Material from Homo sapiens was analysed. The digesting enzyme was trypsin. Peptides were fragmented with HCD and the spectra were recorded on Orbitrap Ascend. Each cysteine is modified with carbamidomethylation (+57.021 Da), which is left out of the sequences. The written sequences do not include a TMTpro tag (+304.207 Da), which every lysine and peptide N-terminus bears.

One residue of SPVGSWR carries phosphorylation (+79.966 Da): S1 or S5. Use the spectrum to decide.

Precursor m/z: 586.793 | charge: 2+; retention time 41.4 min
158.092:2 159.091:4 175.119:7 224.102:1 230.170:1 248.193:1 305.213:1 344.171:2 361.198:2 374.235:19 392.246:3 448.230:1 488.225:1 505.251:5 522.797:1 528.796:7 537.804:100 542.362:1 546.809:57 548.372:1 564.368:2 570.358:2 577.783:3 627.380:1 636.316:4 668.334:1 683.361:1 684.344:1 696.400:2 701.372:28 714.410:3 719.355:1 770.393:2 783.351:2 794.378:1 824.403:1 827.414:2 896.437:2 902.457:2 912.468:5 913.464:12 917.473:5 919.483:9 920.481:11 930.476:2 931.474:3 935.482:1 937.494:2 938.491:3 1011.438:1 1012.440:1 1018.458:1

The modification is placed on S1, which gives S[+79.9663]PVGSWR. Checked against y_3 at 448.230, y_4 at 505.251 and y_6 at 701.372: S1 fits, no fit for S5.

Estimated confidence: near certain, 99%
Annotated peaks:
- y_1-NH3, 158.092
- W immonium, 159.091
- y_1, 175.119
- intact tag, 305.213
- y_2-NH3, 344.171
- y_2, 361.198
- y_3, 448.230
- y_4-NH3, 488.225
- y_4, 505.251
- prec-H3PO4^2+, 537.804
- b_3-H3PO4, 570.358
- prec-H2O^2+, 577.783
- b_4-H3PO4, 627.380
- b_3, 668.334
- y_6-H2O, 683.361
- y_6-NH3, 684.344
- y_6, 701.372
- b_5-H3PO4, 714.410
- b_5-H2O, 794.378